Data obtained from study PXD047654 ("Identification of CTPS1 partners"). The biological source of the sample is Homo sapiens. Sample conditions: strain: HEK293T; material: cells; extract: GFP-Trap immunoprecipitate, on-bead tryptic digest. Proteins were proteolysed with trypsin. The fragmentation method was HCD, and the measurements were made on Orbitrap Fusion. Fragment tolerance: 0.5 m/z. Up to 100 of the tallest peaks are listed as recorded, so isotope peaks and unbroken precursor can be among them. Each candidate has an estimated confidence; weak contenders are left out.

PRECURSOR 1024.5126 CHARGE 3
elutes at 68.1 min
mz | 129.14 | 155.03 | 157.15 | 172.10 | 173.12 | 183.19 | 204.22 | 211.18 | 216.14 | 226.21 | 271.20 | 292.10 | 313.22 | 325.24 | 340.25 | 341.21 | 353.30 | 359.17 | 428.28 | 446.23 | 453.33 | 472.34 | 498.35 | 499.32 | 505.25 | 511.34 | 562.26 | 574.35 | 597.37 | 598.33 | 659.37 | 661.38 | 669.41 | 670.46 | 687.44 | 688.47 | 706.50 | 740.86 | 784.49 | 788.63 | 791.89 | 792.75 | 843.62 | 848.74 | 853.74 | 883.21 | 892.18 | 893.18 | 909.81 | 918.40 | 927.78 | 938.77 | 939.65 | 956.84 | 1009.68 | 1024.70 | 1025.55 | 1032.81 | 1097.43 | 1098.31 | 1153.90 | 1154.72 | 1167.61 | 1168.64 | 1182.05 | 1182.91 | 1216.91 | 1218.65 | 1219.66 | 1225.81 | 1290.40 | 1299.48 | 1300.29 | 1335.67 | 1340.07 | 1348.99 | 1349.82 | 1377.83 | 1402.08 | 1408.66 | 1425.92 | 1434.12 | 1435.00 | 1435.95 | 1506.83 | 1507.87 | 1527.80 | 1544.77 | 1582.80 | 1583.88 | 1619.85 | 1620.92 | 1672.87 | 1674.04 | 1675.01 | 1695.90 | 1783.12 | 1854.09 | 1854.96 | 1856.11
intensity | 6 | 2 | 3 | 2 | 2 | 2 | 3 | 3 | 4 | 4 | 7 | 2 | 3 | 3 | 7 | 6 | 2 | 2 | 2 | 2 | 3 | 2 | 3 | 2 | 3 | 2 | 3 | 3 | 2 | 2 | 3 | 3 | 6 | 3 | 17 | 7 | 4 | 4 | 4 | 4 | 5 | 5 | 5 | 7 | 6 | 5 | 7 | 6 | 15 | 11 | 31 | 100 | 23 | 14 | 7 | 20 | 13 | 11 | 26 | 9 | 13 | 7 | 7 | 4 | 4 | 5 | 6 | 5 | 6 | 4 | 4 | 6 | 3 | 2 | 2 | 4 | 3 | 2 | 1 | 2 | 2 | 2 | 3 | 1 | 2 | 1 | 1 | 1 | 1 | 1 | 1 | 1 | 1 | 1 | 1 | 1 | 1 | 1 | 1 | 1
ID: GDSVSKLPKGPSENGELSAPLELGSM[Oxidation]VNGVS
Estimated confidence: very strong, 99%
Competing matches: n/a
Calculated mass: 3070.5129 Da
Share of listed intensity explained: 30%
Backbone bonds with an ion: 14 of 30
From protein: RNA-binding protein FXR2 (FXR2, P51116)
Position in protein: 643-673
Species: Homo sapiens
Fragment annotation: b5+ (446.23); b6+ (574.35); b7-H2O+ (669.41); b7-H2O+ 13C (670.46); b7+ (687.44); b7+ 13C (688.47); b8+ (784.49); b16++ (791.89); b18++ (892.18); b19-H2O++ (918.40); b19++ (927.78); b29+++ (956.84); b21++ (1032.81); b22++ (1097.43); b23++ (1153.90); b24++ (1182.05); y12+ (1218.65); b25++ (1225.81); b16+ (1582.80); b16+ 13C (1583.88); b17+ (1695.90)